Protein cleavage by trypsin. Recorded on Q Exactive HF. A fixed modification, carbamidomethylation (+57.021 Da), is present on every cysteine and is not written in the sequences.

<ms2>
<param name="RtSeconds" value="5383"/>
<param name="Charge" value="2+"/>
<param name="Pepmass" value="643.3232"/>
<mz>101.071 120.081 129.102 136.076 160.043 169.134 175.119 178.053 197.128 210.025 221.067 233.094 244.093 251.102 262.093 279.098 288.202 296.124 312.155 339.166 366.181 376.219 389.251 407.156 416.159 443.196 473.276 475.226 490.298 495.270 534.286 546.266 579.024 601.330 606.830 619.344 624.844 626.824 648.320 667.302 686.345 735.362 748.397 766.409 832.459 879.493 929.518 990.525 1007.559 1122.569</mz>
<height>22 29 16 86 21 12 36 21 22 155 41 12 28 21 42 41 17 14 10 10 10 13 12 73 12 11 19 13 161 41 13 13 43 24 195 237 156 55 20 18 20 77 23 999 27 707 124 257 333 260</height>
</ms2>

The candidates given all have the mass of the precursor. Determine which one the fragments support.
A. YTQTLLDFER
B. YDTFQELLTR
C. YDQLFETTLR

Which one? C, YDQLFETTLR.

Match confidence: very strong
Ion assignments: 101.071 imm Q, 120.081 imm F, 136.076 imm Y, 175.119 y1, 244.093 DQ internal, 251.102 a2, 279.098 b2, 288.202 y2, 389.251 y3, 407.156 b3, 473.276 y4-NH3, 490.298 y4, 495.270 y8-H2O(2+), 601.330 y5-H2O, 619.344 y5, 667.302 b5, 748.397 y6-H2O, 766.409 y6, 879.493 y7, 990.525 y8-NH3, 1007.559 y8, 1122.569 y9